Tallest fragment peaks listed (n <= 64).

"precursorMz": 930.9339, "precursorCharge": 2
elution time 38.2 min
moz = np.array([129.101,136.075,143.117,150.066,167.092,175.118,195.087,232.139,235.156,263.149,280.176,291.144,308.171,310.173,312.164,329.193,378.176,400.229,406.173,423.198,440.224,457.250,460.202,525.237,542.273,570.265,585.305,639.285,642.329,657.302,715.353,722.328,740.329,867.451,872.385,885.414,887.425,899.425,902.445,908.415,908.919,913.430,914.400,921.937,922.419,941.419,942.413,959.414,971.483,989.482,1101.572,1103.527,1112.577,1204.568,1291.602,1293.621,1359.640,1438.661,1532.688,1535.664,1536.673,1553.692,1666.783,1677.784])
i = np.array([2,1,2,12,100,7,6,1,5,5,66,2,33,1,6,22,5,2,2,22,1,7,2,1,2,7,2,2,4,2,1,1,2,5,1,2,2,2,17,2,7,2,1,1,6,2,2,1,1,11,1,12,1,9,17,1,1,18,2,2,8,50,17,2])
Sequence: H[+57.0215]IDFSTNSPYGQGAPGR
P(correct): 0.65
Alternative assignments: [+57.0215]-HIDFSTNSPYGQGAPGR [0.25]
The site of the modification is ambiguous.
Protein match: Small ribosomal subunit protein uS4 N-terminal domain-containing protein (PTTT1_LOCUS29513, A0A8J9X856) | Position in protein: 147-163 | Organism: Phaeodactylum tricornutum
Peaks accounted for under the best match: 136.075 is immonium Y, 167.092 is a1, 175.118 is y1, 232.139 is y2, 280.176 is a2, 308.171 is b2, 312.164 is y3-NH3, 329.193 is y3, 400.229 is y4, 406.173 is internal YGQG, 423.198 is b3, 440.224 is y5-NH3, 457.250 is y5, 542.273 is a4, 570.265 is b4, 585.305 is y6, 639.285 is b5-H2O, 642.329 is y7, 657.302 is b5, 740.329 is b6-H2O, 872.385 is b7, 885.414 is y9-NH3, 902.445 is y9, 922.419 is precursor-NH3 2+, 959.414 is b8, 989.482 is y10, 1103.527 is y11, 1204.568 is y12, 1291.602 is y13, 1438.661 is y14, 1536.673 is y15-NH3, 1553.692 is y15, 1666.783 is y16

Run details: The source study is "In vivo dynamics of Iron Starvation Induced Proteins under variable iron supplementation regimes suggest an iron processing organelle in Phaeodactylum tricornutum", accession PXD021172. Organism(s): Phaeodactylum tricornutum. Recorded for this sample: material: cells. Enzyme used for proteolysis: trypsin. Mass spectrometer: Q Exactive Plus.